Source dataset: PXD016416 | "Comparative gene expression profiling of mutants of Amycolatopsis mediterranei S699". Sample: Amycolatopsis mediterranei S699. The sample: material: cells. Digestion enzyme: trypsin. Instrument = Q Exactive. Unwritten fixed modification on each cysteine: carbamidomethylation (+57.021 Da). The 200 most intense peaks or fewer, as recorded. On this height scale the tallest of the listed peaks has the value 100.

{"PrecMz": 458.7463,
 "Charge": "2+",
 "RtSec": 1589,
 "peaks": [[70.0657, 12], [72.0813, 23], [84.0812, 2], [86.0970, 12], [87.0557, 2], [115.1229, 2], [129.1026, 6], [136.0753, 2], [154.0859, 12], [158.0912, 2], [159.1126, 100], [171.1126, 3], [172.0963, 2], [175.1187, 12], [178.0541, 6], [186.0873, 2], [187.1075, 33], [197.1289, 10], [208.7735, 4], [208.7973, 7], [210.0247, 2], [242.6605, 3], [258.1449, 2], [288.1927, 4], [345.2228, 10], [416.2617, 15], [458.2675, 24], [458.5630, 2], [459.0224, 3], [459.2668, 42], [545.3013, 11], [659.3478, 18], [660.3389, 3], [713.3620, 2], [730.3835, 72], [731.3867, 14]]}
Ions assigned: immonium V (72.0813), immonium L/I (86.0970), immonium N (87.0557), y1-17 (158.0912), a2 (159.1126), internal VA (171.1126), y1 (175.1187), internal AN (186.0873), b2 (187.1075), b3 (258.1449), y3 (345.2228), y4 (416.2617), y5 (545.3013), y6 (659.3478), y7-17 (713.3620), y7 (730.3835), y7+i (731.3867)
Ranked matches:
  SVANEAGIR: 0.99
Modified residues: none | Theoretical neutral mass: 915.4774 Da | Share of listed intensity explained: 69% | Protein: ATPase (RAM_43965, A0A9R0P6T5) | Protein positions: 292-300 | Species: Amycolatopsis mediterranei | Observed mass: 915.478 Da | Order not shown by the fragments: S1-V2, G7-I8